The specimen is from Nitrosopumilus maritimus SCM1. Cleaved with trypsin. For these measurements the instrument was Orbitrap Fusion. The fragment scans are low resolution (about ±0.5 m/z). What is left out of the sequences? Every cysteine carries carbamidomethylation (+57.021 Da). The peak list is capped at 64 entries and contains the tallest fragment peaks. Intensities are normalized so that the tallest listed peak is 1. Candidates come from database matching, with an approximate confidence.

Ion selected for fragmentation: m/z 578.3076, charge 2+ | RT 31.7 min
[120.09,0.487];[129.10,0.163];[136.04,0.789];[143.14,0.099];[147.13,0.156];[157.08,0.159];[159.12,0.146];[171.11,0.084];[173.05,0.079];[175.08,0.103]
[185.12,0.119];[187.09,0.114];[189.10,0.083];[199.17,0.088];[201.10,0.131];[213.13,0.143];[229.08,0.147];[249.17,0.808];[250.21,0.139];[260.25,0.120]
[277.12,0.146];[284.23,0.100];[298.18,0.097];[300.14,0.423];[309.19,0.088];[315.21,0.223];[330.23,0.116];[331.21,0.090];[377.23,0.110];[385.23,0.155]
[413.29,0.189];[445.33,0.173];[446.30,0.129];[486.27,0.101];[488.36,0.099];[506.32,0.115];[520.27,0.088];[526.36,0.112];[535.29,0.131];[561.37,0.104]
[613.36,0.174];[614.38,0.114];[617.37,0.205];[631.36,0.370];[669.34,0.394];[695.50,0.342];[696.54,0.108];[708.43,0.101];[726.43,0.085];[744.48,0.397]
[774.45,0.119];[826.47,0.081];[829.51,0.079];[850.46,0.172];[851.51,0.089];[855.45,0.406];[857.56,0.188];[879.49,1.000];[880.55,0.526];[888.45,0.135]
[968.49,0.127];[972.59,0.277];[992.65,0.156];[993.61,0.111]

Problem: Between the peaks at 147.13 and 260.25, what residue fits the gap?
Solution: The match is leucine or isoleucine (L/I): gap 113.12, residue mass 113.08.

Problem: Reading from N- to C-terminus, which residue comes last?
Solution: It is lysine (K).

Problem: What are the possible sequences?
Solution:
1. YLGNFDSVLK: 99%

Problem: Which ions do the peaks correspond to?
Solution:
879.49 → y8
249.17 → a2
880.55 → y8 iso1
120.09 → imm(F)
129.10 → y1-H2O
992.65 → y9
147.13 → y1
277.12 → b2
260.25 → y2
993.61 → y9 iso1
561.37 → y5
708.43 → y6